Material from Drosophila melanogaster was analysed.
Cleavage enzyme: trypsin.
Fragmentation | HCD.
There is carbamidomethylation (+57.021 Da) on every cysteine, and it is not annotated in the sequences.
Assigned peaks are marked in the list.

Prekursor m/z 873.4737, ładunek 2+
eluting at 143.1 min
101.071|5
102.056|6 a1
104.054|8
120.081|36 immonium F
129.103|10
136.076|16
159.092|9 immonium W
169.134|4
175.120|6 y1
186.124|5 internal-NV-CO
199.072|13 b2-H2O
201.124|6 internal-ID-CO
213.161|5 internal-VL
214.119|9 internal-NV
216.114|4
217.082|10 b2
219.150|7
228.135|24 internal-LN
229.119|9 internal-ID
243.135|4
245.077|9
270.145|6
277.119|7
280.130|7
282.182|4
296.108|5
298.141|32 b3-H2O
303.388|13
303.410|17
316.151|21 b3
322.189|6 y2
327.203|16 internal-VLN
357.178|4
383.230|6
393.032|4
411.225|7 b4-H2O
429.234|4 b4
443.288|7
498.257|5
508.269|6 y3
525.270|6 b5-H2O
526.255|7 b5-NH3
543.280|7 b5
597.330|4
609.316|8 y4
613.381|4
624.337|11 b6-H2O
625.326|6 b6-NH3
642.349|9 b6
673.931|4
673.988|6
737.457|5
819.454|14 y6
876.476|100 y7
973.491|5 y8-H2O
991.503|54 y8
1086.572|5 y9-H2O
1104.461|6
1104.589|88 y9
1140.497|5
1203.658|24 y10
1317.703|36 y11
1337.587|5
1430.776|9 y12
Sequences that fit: {"ESVLNVIDGPITWFR": "90%"}
Modified residues: none | Formula: C81H124N20O23 | Mass error: +10.3 ppm | Bonds covered: 12 of 14 | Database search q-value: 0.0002